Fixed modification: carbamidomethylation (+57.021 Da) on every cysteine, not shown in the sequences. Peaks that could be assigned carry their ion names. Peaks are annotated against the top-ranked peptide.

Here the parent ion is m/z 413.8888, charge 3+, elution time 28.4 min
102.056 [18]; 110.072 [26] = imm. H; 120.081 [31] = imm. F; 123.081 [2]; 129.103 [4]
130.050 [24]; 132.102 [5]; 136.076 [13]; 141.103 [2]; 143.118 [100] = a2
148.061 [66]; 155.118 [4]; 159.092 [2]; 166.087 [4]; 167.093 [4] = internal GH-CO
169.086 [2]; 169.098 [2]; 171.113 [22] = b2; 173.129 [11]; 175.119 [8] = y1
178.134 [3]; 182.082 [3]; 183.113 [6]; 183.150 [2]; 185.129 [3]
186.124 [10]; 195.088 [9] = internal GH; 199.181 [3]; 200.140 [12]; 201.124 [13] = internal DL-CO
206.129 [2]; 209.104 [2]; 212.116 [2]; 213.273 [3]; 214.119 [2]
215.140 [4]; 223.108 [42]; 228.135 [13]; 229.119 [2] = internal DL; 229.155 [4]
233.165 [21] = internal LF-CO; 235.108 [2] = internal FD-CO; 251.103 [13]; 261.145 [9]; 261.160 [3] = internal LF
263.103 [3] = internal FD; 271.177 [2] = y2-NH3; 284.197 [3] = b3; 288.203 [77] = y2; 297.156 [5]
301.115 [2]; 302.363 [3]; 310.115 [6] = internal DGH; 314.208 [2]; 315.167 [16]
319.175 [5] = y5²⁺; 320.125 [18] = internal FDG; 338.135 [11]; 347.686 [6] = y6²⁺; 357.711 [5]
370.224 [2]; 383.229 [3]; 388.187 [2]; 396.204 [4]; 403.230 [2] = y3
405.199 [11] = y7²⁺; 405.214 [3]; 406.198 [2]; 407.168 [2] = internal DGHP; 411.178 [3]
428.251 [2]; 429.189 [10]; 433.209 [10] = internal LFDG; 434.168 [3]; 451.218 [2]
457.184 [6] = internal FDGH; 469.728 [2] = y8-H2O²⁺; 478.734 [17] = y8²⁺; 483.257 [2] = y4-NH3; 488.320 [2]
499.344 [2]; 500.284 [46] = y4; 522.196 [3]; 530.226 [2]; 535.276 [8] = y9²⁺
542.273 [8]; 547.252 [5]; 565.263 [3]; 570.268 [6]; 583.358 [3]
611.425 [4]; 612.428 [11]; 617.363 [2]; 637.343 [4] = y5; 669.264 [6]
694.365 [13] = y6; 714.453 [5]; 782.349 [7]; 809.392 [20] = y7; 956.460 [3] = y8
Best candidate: GILFDGHPDLR
ID confidence: 0.99
Mods: none
Theoretical neutral mass: 1238.6408 Da
Matched intensity: 53%
Cleavages seen: 9 of 10
Protein: NADH-quinone oxidoreductase subunit C (nuoC, Q5ZRU0)
Residues: 151-161
Organism: Legionella pneumophila
Peptide ends: one end was not made by the enzyme

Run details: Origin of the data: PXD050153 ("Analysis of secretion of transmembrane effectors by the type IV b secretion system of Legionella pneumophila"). Source species: Legionella pneumophila. Peptides were generated by digestion with trypsin. Precursors were fragmented using HCD; instrument: Q Exactive.